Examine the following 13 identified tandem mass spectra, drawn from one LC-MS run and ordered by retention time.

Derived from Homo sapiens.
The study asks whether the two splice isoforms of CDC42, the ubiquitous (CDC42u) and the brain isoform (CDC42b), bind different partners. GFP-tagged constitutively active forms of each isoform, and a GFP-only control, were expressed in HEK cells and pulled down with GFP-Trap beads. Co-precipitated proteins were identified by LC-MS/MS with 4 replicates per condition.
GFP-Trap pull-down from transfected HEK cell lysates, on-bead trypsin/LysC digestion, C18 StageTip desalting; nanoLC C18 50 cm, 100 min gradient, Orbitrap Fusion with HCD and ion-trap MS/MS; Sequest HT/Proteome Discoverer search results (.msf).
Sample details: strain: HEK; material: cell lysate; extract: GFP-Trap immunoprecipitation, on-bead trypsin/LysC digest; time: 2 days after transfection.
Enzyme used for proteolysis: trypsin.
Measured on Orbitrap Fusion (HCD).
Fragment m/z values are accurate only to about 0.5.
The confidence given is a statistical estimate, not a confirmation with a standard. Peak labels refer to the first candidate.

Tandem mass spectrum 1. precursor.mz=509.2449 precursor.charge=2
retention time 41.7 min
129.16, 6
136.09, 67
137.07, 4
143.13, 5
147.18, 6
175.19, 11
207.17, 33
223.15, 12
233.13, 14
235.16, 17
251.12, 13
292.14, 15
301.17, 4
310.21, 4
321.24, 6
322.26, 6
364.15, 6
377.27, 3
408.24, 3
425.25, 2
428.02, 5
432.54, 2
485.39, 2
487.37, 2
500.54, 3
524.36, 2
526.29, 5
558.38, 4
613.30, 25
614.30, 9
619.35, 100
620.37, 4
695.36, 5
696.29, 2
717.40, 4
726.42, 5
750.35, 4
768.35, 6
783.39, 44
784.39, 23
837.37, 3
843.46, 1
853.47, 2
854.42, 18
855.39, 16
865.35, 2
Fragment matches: 175.19 = y1; 322.26 = y2; 425.25 = y3; 526.29 = y4; 613.30 = y5; 726.42 = y6; 783.39 = y7; 854.42 = y8; 235.16 = b2; 292.14 = b3; 696.29 = b7; 843.46 = b8; 408.24 = y3-NH3; 837.37 = y8-NH3; 207.17 = a2; 377.27 = a4; 614.30 = y5+i; 784.39 = y7+i
Peptide matches:
- YAGLSTCFR [strong]

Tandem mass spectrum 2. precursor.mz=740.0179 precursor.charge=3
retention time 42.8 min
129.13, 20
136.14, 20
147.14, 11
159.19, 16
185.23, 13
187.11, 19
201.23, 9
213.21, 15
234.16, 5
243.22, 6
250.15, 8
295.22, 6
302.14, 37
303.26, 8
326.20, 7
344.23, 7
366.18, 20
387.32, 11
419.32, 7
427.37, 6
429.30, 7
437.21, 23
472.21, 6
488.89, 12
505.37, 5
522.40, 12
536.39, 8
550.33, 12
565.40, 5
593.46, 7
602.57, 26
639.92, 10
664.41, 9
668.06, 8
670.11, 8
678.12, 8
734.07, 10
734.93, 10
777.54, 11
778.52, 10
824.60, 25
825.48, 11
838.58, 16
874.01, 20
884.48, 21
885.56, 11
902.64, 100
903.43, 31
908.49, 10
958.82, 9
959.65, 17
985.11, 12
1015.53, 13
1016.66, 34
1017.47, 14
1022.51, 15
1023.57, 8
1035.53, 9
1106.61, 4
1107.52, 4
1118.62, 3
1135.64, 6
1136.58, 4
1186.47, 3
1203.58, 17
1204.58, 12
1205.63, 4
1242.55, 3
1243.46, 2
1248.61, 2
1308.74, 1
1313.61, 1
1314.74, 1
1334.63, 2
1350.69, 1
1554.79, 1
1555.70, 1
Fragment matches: 147.14 = y1; 250.15 = y2; 488.89 = y9²⁺; 824.60 = y15²⁺; 874.01 = y16²⁺; 902.64 = y17²⁺; 958.82 = y18²⁺; 639.92 = y18³⁺; 1016.66 = y19²⁺; 678.12 = y19³⁺; 187.11 = b2; 302.14 = b3; 472.21 = b5; 1242.55 = b12; 1313.61 = b13; 985.11 = b19²⁺; 129.13 = y1-H2O; 159.19 = a2; 1243.46 = b12+i; 1314.74 = b13+i
Peptide matches:
- DADIGVAEAERDAGIREAECK [strong]

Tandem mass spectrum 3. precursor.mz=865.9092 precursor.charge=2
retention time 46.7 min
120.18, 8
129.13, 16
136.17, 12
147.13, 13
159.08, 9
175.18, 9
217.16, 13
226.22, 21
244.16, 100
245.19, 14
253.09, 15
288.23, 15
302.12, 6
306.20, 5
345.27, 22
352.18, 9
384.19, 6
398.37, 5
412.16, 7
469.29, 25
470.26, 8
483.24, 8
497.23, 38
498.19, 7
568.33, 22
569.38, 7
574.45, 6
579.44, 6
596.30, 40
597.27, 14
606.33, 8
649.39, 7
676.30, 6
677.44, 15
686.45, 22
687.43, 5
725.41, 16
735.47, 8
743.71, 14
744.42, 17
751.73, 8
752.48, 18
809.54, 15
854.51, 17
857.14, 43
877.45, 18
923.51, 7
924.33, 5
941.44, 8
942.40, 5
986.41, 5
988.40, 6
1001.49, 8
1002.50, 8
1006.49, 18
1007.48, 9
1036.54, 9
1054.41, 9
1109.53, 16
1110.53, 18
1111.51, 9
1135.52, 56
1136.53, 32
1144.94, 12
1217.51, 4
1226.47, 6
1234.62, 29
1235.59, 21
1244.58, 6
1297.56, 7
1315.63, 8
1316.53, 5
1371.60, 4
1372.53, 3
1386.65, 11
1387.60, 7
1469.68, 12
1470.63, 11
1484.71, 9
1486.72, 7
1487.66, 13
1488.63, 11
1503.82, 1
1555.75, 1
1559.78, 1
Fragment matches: 147.13 = y1; 244.16 = y2; 345.27 = y3; 574.45 = y6; 877.45 = y9; 1006.49 = y10; 1135.52 = y11; 1234.62 = y12; 1371.60 = y13; 686.45 = y13²⁺; 1486.72 = y14; 809.54 = y15²⁺; 497.23 = b4; 596.30 = b5; 725.41 = b6; 854.51 = b7; 941.44 = b8; 1054.41 = b9; 1244.58 = b11; 1315.63 = b12; 1386.65 = b13; 1487.66 = b14; 129.13 = y1-H2O; 226.22 = y2-H2O; 398.37 = y4-H2O; 988.40 = y10-H2O; 1217.51 = y12-NH3; 923.51 = b8-H2O; 1036.54 = b9-H2O; 1226.47 = b11-H2O; 1297.56 = b12-H2O; 217.16 = a2; 469.29 = y5-H2O or a4; 568.33 = a5 or y11²⁺; 677.44 = y7 or y13-H2O²⁺; 1469.68 = b14-H2O or y14-NH3; 857.14 = p-H2O²⁺; 498.19 = b4+i; 597.27 = b5+i; 924.33 = b8-H2O+i; 942.40 = b8+i; 1007.48 = y10+i; 1136.53 = y11+i; 1235.59 = y12+i; 1316.53 = b12+i; 1372.53 = y13+i; 1387.60 = b13+i; 1488.63 = b14+i
Peptide matches:
- IMDHVEESLCSAATPK [strong]

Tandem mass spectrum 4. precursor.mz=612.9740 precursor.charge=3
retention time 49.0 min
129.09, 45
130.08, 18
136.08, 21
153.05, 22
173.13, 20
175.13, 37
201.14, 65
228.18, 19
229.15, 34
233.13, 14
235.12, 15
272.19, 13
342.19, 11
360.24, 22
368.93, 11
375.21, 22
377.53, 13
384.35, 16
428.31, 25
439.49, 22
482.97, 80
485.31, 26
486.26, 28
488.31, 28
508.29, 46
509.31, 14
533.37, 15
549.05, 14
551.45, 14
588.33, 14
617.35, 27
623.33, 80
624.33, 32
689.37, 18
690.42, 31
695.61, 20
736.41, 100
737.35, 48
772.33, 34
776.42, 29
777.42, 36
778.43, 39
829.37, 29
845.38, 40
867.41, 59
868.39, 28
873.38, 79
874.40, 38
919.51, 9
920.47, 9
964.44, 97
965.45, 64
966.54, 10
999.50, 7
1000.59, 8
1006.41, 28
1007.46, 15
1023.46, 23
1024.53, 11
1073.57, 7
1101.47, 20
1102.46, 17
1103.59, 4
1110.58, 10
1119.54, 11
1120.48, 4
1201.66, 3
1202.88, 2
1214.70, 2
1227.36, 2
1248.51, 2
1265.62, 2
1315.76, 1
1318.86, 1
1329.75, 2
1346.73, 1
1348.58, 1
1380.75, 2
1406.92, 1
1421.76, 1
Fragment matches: 175.13 = y1; 508.29 = y4; 623.33 = y5; 736.41 = y6; 368.93 = y6²⁺; 867.41 = y7; 964.44 = y8; 482.97 = y8²⁺; 533.37 = y9²⁺; 228.18 = b2; 384.35 = b3; 772.33 = b7; 873.38 = b8; 1101.47 = b10; 551.45 = b10²⁺; 428.31 = b8-H2O²⁺; 1073.57 = a10; 509.31 = y4+i; 624.33 = y5+i; 737.35 = y6+i; 868.39 = y7+i; 874.40 = b8+i; 965.45 = y8+i; 1102.46 = b10+i
Peptide matches:
- VQRPCTSTPMIDSFVR [strong]

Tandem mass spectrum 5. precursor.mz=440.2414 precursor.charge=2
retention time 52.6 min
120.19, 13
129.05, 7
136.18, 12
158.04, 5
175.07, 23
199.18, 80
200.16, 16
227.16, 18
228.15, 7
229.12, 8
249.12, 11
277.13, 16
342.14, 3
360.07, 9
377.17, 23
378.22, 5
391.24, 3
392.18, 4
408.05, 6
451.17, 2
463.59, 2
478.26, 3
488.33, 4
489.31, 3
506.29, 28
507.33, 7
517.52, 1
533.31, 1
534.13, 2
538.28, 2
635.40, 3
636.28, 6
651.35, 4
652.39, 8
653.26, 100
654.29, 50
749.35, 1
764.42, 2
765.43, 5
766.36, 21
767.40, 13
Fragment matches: 175.07 = y1; 377.17 = y3; 506.29 = y4; 653.26 = y5; 766.36 = y6; 227.16 = b2; 158.04 = y1-NH3; 229.12 = y2-NH3; 360.07 = y3-NH3; 488.33 = y4-H2O; 635.40 = y5-H2O; 636.28 = y5-NH3; 749.35 = y6-NH3; 199.18 = a2; 120.19 = Imm-F; 378.22 = y3+i; 507.33 = y4+i; 654.29 = y5+i; 767.40 = y6+i
Peptide matches:
- LLFEMAR [strong]
Calculated monoisotopic mass: 878.4684 Da
Explained intensity: 77%
Backbone bonds with an ion: 5 of 6

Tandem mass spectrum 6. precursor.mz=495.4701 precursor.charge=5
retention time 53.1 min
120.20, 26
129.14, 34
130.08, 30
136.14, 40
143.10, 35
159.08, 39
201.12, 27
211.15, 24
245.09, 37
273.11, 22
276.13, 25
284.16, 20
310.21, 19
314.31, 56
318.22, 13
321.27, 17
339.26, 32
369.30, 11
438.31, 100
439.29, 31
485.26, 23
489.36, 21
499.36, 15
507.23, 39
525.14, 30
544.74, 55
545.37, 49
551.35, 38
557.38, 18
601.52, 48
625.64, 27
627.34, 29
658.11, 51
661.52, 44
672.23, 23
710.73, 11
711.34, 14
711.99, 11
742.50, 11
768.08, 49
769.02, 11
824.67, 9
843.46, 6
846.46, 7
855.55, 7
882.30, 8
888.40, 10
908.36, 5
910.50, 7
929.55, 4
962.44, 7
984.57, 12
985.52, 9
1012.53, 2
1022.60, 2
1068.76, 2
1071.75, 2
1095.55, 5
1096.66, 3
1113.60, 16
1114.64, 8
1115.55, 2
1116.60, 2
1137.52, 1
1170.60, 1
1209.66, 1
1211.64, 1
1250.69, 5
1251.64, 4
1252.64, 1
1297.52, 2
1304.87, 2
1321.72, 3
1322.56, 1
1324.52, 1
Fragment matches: 627.34 = y5; 314.31 = y5²⁺; 742.50 = y6; 855.55 = y7; 984.57 = y8; 1113.60 = y9; 557.38 = y9²⁺; 1250.69 = y10; 1321.72 = y11; 661.52 = y11²⁺; 710.73 = y12²⁺; 768.08 = y13²⁺; 824.67 = y14²⁺; 882.30 = y15²⁺; 910.50 = y16²⁺; 962.44 = y17²⁺; 339.26 = b3; 438.31 = b4; 551.35 = b5; 276.13 = b5²⁺; 711.34 = b7; 129.14 = y1-H2O; 1095.55 = y9-H2O; 321.27 = b3-H2O; 672.23 = b13-H2O²⁺ or b13-NH3²⁺; 439.29 = b4+i; 985.52 = y8+i; 1096.66 = y9-H2O+i; 1114.64 = y9+i; 1251.64 = y10+i; 1322.56 = y11+i
Peptide matches:
- KPLVLCGDLNVAHEEIDLRNPK [strong]

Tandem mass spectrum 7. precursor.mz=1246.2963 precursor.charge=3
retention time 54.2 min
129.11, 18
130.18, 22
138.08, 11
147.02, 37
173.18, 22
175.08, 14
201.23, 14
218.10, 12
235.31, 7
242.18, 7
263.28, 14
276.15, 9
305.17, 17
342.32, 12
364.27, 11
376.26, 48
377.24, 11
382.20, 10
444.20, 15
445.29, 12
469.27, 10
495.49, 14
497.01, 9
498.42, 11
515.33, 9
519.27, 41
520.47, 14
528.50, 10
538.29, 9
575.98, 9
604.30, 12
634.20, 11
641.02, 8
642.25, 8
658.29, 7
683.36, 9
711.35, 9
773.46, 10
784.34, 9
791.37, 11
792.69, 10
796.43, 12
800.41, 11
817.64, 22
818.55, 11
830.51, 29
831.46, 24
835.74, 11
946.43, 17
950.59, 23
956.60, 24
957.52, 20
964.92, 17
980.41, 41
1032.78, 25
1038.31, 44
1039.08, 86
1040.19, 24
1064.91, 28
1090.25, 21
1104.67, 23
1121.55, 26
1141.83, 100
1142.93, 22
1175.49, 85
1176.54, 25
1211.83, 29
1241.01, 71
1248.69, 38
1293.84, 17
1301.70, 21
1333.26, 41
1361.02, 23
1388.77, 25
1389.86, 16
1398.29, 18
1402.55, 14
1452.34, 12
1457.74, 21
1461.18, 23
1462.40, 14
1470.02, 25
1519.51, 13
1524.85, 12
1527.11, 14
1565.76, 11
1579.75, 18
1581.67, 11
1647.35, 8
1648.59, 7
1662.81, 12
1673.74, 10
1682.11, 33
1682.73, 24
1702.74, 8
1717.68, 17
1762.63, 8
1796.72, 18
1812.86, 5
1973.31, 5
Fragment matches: 147.02 = y1; 218.10 = y2; 305.17 = y3; 376.26 = y4; 604.30 = y6; 817.64 = y9; 946.43 = y10; 1301.70 = y14; 1527.11 = y31²⁺; 1647.35 = y34²⁺; 1682.73 = y35²⁺; 201.23 = b2; 444.20 = b5; 515.33 = b6; 800.41 = b9; 1361.02 = b28²⁺; 1121.55 = b35³⁺; 129.11 = y1-H2O; 130.18 = y1-NH3; 173.18 = a2; 377.24 = y4+i; 818.55 = y9+i
Peptide matches:
- SLDGAAAVDSADRSPRPTSAPAITQGQVAEGGVLDASAK [strong]
Calculated monoisotopic mass: 3735.8664 Da
Explained intensity: 21%
Backbone bonds with an ion: 15 of 38
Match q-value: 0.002

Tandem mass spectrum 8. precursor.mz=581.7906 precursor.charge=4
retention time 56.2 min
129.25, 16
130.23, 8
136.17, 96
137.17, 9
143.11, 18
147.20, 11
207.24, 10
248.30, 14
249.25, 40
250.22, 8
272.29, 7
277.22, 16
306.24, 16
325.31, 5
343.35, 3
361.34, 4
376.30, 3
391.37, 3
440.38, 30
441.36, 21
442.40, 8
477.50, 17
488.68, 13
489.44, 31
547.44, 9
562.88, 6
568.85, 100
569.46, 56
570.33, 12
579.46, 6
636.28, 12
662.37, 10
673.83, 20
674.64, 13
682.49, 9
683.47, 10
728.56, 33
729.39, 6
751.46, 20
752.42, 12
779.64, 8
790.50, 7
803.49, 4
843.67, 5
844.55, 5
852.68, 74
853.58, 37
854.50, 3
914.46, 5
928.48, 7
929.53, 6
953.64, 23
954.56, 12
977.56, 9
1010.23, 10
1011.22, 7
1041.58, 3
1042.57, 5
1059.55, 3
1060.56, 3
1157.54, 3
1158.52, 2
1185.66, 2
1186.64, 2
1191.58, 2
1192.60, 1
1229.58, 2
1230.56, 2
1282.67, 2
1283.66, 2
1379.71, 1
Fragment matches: 147.20 = y1; 248.30 = y2; 361.34 = y3; 547.44 = y4; 662.37 = y5; 790.50 = y6; 953.64 = y7; 477.50 = y7²⁺; 1185.66 = y9; 1282.67 = y10; 1379.71 = y11; 852.68 = y14²⁺; 568.85 = y14³⁺; 636.28 = y16³⁺; 1010.23 = y17²⁺; 673.83 = y17³⁺; 143.11 = b2; 306.24 = b3; 1042.57 = b10; 129.25 = y1-H2O; 343.35 = y3-H2O; 843.67 = y14-H2O²⁺; 928.48 = b9-NH3; 391.37 = a4; 136.17 = Imm-Y; 954.56 = y7+i; 1283.66 = y10+i
Peptide matches:
- AAYLSDPRAPPCEYKDWLTK [strong]

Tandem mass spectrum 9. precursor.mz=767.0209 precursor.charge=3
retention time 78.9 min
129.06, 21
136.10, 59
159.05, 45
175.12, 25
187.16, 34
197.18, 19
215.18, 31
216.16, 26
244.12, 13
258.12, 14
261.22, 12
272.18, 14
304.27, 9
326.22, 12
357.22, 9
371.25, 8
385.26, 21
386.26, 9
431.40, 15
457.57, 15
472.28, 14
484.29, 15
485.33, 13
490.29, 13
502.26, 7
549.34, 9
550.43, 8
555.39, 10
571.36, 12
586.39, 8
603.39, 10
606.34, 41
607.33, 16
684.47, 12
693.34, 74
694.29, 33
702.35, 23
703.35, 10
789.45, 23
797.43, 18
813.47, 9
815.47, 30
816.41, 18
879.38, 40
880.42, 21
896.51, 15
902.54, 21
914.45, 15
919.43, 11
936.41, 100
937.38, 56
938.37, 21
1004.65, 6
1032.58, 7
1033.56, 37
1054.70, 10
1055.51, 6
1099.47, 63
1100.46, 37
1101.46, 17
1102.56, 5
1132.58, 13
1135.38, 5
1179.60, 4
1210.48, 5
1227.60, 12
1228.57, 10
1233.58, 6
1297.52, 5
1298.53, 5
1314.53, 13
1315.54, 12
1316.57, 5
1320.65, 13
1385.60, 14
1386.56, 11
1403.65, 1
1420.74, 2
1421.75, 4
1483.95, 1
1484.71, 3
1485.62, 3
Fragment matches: 175.12 = y1; 304.27 = y2; 549.34 = y4; 606.34 = y5; 693.34 = y6; 879.38 = y7; 936.41 = y8; 1099.47 = y9; 1227.60 = y10; 1314.53 = y11; 1385.60 = y12; 1484.71 = y13; 215.18 = b2; 702.35 = b7; 815.47 = b8; 914.45 = b9; 1420.74 = b14; 919.43 = y8-NH3; 1210.48 = y10-NH3; 1297.52 = y11-NH3; 197.18 = b2-H2O; 326.22 = b3-H2O; 797.43 = b8-H2O; 896.51 = b9-H2O; 484.29 = b10-H2O²⁺; 1403.65 = b14-NH3; 187.16 = a2; 684.47 = y12-H2O²⁺ or b7-H2O; 136.10 = Imm-Y; 159.05 = Imm-W; 607.33 = y5+i; 694.29 = y6+i; 703.35 = b7+i; 816.41 = b8+i; 880.42 = y7+i; 937.38 = y8+i; 1100.46 = y9+i; 1228.57 = y10+i; 1298.53 = y11-NH3+i; 1315.54 = y11+i; 1386.56 = y12+i; 1485.62 = y13+i
Peptide matches:
- LTESPCALVASQYGWSGNMER [strong]

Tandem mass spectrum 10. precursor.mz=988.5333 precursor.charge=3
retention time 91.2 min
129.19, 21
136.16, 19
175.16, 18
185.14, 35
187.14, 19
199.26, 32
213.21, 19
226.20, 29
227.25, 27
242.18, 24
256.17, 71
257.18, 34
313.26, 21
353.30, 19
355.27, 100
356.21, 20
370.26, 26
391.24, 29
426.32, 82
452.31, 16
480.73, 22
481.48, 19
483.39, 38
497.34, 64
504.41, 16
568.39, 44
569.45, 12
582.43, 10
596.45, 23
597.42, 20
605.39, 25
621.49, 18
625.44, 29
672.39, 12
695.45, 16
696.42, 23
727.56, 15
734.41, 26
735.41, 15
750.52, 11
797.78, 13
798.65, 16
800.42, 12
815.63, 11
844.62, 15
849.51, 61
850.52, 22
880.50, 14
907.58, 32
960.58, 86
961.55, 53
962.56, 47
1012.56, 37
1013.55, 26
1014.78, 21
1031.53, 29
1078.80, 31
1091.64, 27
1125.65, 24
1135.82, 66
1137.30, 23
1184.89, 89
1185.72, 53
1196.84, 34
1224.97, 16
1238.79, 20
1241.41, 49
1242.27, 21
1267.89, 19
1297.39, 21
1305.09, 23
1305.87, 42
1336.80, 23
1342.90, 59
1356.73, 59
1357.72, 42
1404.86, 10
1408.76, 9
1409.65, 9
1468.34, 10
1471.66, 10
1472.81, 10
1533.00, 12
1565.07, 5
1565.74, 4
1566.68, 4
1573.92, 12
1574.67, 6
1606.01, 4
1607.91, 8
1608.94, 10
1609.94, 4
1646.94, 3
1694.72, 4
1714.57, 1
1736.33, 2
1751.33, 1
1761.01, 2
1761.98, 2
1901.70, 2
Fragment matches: 621.49 = y5; 750.52 = y6; 960.58 = y8; 480.73 = y8²⁺; 1031.53 = y9; 1356.73 = y12; 1471.66 = y13; 1078.80 = y19²⁺; 1184.89 = y21²⁺; 1241.41 = y22²⁺; 1305.09 = y23²⁺; 355.27 = b3; 483.39 = b4; 596.45 = b5; 695.45 = b6; 1336.80 = b11; 1607.91 = b14; 129.19 = y1-H2O; 727.56 = y13-H2O²⁺; 199.26 = a2; 356.21 = b3+i; 961.55 = y8+i; 1357.72 = y12+i; 1472.81 = y13+i; 1608.94 = b14+i
Peptide matches:
- ILQQIVLQDERGVDPDLAPLENFNVK [very strong]
Calculated monoisotopic mass: 2962.5764 Da
Explained intensity: 34%
Backbone bonds with an ion: 12 of 25
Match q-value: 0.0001

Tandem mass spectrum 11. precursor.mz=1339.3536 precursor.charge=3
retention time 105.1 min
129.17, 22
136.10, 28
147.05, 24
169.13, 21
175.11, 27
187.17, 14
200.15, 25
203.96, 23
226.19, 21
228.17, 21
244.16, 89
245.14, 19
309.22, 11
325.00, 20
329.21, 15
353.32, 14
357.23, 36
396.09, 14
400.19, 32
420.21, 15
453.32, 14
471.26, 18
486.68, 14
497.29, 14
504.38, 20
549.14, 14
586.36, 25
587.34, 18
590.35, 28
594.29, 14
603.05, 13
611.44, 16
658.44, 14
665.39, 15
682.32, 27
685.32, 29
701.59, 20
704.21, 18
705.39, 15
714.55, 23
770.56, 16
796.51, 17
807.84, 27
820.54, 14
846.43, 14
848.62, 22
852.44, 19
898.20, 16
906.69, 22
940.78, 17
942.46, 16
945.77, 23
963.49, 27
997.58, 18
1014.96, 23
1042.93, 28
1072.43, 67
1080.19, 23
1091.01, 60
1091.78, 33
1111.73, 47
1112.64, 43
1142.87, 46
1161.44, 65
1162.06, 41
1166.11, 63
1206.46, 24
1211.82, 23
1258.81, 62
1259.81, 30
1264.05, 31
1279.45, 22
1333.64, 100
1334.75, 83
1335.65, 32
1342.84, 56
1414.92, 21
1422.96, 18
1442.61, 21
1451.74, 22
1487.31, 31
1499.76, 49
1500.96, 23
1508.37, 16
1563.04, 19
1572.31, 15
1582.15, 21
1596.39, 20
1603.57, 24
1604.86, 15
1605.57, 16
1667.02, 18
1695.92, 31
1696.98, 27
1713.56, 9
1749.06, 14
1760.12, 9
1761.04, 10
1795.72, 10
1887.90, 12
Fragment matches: 147.05 = y1; 244.16 = y2; 357.23 = y3; 504.38 = y4; 1695.92 = y15; 848.62 = y15²⁺; 898.20 = y16²⁺; 1422.96 = y25²⁺; 1487.31 = y26²⁺; 1206.46 = y32³⁺; 1264.05 = y34³⁺; 228.17 = b2; 400.19 = b4; 685.32 = b7; 942.46 = b9; 807.84 = b15²⁺; 1111.73 = b20²⁺; 1161.44 = b21²⁺; 1713.56 = b31²⁺; 1142.87 = b31³⁺; 226.19 = y2-H2O; 200.15 = a2; 471.26 = a5; 1696.98 = y15+i
Peptide matches:
- NLGDVGEKETETEVLLLEHDVPHQPFSQAVLSFLPK [strong]
Calculated monoisotopic mass: 4015.0579 Da
Explained intensity: 28%
Backbone bonds with an ion: 14 of 35
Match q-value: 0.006

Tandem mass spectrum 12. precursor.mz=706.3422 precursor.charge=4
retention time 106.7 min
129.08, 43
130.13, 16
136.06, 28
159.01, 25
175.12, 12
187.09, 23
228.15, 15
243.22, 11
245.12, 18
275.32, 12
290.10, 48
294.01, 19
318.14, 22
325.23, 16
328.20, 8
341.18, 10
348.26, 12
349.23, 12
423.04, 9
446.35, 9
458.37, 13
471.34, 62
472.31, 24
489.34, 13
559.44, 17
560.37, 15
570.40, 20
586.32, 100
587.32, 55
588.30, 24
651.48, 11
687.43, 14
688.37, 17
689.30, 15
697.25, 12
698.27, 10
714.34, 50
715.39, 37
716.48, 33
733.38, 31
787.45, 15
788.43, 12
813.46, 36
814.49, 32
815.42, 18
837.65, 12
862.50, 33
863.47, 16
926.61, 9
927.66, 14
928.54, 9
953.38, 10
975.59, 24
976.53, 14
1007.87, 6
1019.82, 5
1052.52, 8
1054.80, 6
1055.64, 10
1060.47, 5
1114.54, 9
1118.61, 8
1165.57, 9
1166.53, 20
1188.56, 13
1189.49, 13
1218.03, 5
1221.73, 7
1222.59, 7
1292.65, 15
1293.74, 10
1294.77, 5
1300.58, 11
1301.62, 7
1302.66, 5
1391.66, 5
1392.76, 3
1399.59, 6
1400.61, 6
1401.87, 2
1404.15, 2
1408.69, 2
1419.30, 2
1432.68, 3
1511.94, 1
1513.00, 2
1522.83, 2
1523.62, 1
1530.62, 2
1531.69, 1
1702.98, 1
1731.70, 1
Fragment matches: 275.32 = y2; 471.34 = y4; 570.40 = y5; 733.38 = y6; 862.50 = y7; 975.59 = y8; 1221.73 = y10; 1292.65 = y11; 1391.66 = y12; 1522.83 = y13; 318.14 = b2; 953.38 = b7; 1300.58 = b10; 1530.62 = b12; 129.08 = y1-H2O; 687.43 = y12-H2O²⁺; 926.61 = y16-H2O²⁺; 290.10 = a2; 136.06 = Imm-Y; 159.01 = Imm-W; 472.31 = y4+i; 863.47 = y7+i; 976.53 = y8+i; 1222.59 = y10+i; 1293.74 = y11+i; 1301.62 = b10+i; 1392.76 = y12+i; 1531.69 = b12+i
Peptide matches:
- MWSYKEQMCLMVADMLEYVPVKK [strong]

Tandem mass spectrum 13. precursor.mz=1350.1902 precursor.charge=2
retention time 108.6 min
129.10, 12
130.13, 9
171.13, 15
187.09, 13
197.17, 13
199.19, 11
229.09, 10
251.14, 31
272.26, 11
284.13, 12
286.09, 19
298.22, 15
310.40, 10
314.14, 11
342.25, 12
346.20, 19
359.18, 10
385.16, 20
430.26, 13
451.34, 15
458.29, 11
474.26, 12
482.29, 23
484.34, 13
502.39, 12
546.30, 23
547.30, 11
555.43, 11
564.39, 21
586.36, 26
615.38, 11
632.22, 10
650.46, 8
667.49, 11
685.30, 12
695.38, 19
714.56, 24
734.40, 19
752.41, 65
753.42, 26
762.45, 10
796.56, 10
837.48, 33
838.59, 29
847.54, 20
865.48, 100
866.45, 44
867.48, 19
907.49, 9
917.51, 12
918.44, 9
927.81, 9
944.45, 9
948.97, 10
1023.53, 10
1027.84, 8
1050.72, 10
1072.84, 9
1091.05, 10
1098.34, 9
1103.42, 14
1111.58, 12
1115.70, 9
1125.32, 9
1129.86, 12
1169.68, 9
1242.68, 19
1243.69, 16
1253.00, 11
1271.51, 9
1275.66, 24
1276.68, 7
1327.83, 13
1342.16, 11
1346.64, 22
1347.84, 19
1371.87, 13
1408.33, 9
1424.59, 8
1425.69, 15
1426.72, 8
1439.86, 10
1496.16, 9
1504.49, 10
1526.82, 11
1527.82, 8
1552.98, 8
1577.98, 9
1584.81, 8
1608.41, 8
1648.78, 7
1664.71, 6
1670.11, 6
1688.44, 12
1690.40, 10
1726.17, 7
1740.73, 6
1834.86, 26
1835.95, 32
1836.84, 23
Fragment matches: 359.18 = y3; 430.26 = y4; 762.45 = y8; 1275.66 = y13; 1346.64 = y14; 1834.86 = y18; 1125.32 = y22²⁺; 251.14 = b2; 451.34 = b4; 564.39 = b5; 695.38 = b6; 752.41 = b7; 865.48 = b8; 129.10 = y1-H2O; 342.25 = y3-NH3; 484.34 = y5-NH3; 586.36 = y6-H2O; 346.20 = b3-H2O; 546.30 = b5-H2O; 734.40 = b7-H2O; 847.54 = b8-H2O; 837.48 = a8; 944.45 = y10-H2O or b9-H2O; 547.30 = b5-H2O+i; 753.42 = b7+i; 866.45 = b8+i; 1276.68 = y13+i; 1835.95 = y18+i
Peptide matches:
- HLLSLMGIPYLDAPSEAEASCAALVK [strong]